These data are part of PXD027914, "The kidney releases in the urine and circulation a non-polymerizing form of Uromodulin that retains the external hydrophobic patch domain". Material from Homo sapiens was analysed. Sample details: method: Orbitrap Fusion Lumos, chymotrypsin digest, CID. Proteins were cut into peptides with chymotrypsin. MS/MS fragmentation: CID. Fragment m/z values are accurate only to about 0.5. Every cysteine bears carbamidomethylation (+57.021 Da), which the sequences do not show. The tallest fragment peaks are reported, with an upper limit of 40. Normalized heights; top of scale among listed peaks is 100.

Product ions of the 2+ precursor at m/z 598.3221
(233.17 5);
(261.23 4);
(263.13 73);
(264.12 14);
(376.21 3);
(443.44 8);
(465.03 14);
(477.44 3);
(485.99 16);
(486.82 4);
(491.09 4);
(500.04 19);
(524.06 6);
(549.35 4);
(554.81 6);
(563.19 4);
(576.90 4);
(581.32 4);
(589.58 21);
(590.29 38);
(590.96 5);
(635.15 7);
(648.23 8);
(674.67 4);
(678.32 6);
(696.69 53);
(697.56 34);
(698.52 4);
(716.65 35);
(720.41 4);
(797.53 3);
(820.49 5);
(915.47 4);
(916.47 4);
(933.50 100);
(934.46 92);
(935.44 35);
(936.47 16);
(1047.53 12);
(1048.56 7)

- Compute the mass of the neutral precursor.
  Evaluating 2 × (m/z − 1.00728) gives 1194.630 Da.

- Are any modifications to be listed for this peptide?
  Nope.

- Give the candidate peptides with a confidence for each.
  FISKDGATIPF
Probability correct: 0.99

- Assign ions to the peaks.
  933.50 is b9; 263.13 is y2; 590.29 is prec-NH3^2+; 935.44 is y9; 589.58 is prec-H2O^2+; 936.47 is y9 isotope; 648.23 is b6; 233.17 is a2; 820.49 is b8; 915.47 is b9-H2O; 261.23 is b2; 720.41 is y7; 376.21 is y3

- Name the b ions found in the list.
  b2, b6, b8 and b9.

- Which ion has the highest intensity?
  What appears at m/z 933.50 is b9, namely the first 9 residues (FISKDGATI), charge 1+.

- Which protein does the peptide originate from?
  Cadherin-related family member 2 (CDHR2, Q9BYE9), residues 973 to 983.